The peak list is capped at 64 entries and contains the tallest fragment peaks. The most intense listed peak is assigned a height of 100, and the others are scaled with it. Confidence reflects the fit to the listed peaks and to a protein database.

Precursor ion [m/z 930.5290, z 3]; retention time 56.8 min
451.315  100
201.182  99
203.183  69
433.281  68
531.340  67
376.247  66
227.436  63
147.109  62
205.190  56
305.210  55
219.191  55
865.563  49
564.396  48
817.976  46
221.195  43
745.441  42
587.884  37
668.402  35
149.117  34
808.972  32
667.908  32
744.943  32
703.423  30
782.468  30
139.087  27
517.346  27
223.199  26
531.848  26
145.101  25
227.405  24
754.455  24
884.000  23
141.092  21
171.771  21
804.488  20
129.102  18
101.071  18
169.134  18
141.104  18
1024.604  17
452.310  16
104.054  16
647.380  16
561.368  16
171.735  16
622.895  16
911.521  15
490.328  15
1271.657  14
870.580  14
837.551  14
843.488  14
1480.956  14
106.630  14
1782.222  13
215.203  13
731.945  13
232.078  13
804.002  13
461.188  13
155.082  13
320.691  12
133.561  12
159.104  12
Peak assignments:
451.32	y1
433.28	b3^2+
531.34	b5^2+
376.25	b1
305.21	tag ion
865.56	b3
564.40	y2
817.98	b10^2+
745.44	b9-NH3^2+
587.88	b6^2+
808.97	b10-H2O^2+
667.91	b7^2+
744.94	b9-H2O^2+
703.42	b8^2+
782.47	y4
101.07	immonium Q
1024.60	y6
104.05	immonium M
911.52	y5
Putative peptide: [+304.2054]-AGK[+304.2054]PVIC[+57.0215]ATQMLESMIK[+304.2054]
P(correct): 99%
PTMs: an iTRAQ 8-plex tag on the N-terminus, an iTRAQ 8-plex tag on K3, carbamidomethylation on C7 and an iTRAQ 8-plex tag on K17
Error: -4.6 ppm
Share of listed intensity explained: 41%
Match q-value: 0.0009
Species: Capra hircus
Precursor neutral mass: 2788.565 Da
Residues whose order the peaks leave open: G2-K3, P4-V5, T9-Q10, S14-M15

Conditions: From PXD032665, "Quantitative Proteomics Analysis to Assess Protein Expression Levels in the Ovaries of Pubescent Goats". Sample source (organism): Capra hircus. The peptides come from proteins digested with trypsin. Spectrometer: Q Exactive HF.